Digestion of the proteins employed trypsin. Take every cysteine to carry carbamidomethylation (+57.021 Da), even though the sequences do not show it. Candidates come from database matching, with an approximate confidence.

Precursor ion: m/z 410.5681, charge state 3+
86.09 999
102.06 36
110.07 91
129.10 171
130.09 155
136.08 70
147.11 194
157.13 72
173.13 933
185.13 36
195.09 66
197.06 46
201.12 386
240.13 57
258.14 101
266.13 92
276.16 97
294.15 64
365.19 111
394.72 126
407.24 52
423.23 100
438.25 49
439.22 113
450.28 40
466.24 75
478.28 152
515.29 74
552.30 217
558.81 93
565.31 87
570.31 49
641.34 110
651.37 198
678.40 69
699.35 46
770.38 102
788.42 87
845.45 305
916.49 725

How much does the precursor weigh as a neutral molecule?
It comes to 1228.682 Da, via (m/z − 1.00728) × 3.

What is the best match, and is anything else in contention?
ISLAGHVLYEK
ID confidence: very high

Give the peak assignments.
Imm-E	102.06
Imm-H	110.07
y1-H2O	129.10
y1-NH3	130.09
Imm-Y	136.08
y1	147.11
internal-LA-CO	157.13
a2	173.13
internal-LA	185.13
internal-GH	195.09
b2	201.12
y2-H2O	258.14
internal-AGH	266.13
y2	276.16
internal-GHV	294.15
internal-AGHV	365.19
y6^2	394.72
internal-GHVL	407.24
y7^2	423.23
y3	439.22
y9^2	515.29
y4	552.30
y10^2	558.81
y5	651.37
y6	788.42
y7	845.45
y8	916.49

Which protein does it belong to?
SCD domain-containing protein (SMACR_03947, A0A8S8ZYE5), residues 601 to 611.